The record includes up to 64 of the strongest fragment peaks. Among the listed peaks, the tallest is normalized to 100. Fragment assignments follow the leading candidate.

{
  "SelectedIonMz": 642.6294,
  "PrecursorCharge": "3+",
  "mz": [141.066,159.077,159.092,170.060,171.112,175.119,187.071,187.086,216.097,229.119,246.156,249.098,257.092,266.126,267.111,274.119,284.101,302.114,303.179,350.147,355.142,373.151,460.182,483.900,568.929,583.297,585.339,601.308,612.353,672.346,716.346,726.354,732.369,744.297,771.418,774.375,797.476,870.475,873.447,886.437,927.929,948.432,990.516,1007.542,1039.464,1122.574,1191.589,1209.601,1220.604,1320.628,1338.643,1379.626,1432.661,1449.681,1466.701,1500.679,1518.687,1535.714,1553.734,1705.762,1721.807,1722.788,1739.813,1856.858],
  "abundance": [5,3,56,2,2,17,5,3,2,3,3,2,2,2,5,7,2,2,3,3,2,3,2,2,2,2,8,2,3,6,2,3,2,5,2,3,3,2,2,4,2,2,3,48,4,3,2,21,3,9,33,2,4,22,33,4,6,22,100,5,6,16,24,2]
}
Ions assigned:
1553.734	y13
159.092	imm(W)
1007.542	y8
1338.643	y11
1466.701	y12
1739.813	y14
1449.681	y12-NH3
1535.714	y13-H2O
1209.601	y10
175.119	y1
1722.788	y14-NH3
1320.628	y11-H2O
585.339	y5
274.119	int WS
1721.807	y14-H2O
187.071	b2
267.111	int HE
990.516	y8-NH3
1122.574	y9
159.077	a2
373.151	b3
870.475	y7
1191.589	y10-H2O
355.142	b3-H2O
302.114	int DW
927.929	y15 2+
216.097	int SQ
460.182	b4
249.098	int HE-H2O
Call: ADWSQESDHERPLAER
Assignment confidence: confident
Lower-ranked matches: none
Modifications: none
Molecular formula: C80H120N26O30
Monoisotopic mass: 1924.8664 Da
Mass error: +0.0 ppm
Protein's organism: Streptomyces rimosus
Neutral mass: 1924.866 Da
Order taken from the database: E10-R11, P12-E15

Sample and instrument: This one is from Streptomyces rimosus subsp. rimosus. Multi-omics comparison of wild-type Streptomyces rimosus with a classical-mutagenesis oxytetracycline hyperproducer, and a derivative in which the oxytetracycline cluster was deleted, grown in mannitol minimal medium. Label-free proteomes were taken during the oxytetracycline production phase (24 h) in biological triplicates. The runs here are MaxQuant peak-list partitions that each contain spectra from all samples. Experimental condition: material: cells. Enzymatic digestion was performed using trypsin. Measurements were performed with Q Exactive HF as the instrument. Fragment m/z values are singly charged equivalents where a charge could be assigned, and as recorded otherwise.